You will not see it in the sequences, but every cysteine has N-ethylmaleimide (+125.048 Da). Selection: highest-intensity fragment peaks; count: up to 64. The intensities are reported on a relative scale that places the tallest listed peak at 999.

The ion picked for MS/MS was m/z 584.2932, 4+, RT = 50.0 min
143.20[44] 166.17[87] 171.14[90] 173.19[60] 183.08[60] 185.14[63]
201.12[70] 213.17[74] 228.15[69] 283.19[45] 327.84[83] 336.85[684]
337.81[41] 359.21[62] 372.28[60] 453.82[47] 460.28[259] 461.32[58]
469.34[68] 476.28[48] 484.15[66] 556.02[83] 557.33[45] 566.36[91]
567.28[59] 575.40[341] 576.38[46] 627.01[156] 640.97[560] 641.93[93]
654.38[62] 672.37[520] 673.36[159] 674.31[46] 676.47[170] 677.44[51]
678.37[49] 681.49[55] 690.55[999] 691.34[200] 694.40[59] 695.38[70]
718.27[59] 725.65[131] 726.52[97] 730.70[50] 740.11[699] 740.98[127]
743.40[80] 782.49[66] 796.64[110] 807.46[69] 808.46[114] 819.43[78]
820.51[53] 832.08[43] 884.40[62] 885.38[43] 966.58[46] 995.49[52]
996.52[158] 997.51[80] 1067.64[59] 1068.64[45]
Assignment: (+26)-SGYHQSASEHGLVVIAPDTSPR
Confidence: fair
Assigned peaks: 143.20 [a2]; 171.14 [b2]; 336.85 [y6^2]; 359.21 [y3]; 372.28 [y7^2]; 460.28 [y4]; 461.32 [y4+i]; 556.02 [b10^2]; 557.33 [y5-H2O]; 575.40 [y5]; 576.38 [y5+i]; 640.97 [b12^2]; 654.38 [y6-H2O]; 672.37 [y6]; 673.36 [y6+i]; 690.55 [b13^2]; 740.11 [b14^2]; 743.40 [y7]; 796.64 [b15^2]; 832.08 [b16^2]

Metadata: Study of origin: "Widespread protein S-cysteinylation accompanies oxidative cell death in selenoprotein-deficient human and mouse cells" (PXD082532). The study's record names Homo sapiens and Mus musculus. Recorded for this sample: extract: in-gel tryptic digest. enzyme=trypsin. The peptide ions were fragmented by HCD; the mass spectrometer was Orbitrap Fusion Lumos. Expect fragment mass errors of up to 0.5 m/z.